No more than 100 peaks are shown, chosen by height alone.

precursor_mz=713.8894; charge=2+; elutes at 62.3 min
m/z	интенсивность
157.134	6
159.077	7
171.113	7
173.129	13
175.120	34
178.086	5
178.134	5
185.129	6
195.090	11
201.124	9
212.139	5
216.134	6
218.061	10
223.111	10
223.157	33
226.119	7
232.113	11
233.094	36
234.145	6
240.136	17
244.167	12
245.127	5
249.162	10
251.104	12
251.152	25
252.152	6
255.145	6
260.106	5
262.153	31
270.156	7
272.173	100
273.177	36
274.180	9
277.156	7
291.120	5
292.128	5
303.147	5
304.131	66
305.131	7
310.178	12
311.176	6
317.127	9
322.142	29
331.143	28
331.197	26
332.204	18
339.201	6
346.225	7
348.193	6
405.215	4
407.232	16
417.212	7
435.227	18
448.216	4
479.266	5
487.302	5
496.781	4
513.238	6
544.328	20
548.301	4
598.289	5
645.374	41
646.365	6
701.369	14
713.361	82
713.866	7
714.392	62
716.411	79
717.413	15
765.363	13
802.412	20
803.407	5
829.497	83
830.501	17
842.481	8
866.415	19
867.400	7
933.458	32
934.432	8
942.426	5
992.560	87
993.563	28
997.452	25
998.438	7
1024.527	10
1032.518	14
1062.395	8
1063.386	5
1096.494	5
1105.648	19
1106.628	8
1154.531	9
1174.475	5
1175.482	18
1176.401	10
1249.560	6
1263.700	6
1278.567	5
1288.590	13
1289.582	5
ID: YSALYLATGSKPR (firm)
Mods: none
Chemical formula: C65H103N17O19
Calculated monoisotopic mass: 1425.7616 Da
Explained intensity: 50%
Precursor neutral mass: 1425.764 Da
Assigned peaks:
157.134 int(AL-CO)
159.077 int(SA)
175.120 y1
185.129 int(AL)
216.134 int(SK)
223.111 a2
233.094 b2-H2O
249.162 int(LY-CO)
251.104 b2
255.145 y2-NH3
272.173 y2
273.177 y2 M+1
274.180 y2 M+2
277.156 int(LY)
304.131 b3-H2O
305.131 b3-H2O M+1
322.142 b3
348.193 int(ALY)
407.232 a4
417.212 b4-H2O
435.227 b4
487.302 y4
496.781 y9 2+
544.328 y5
598.289 b5
645.374 y6
716.411 y7
717.413 y7 M+1
829.497 y8
830.501 y8 M+1
992.560 y9
993.563 y9 M+1
1105.648 y10

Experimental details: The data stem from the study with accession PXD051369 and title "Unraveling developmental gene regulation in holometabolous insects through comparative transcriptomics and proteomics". Sample organism: Bombyx mori. Proteolysis was carried out with trypsin. Note that the data were acquired on Orbitrap Exploris 480 with HCD fragmentation.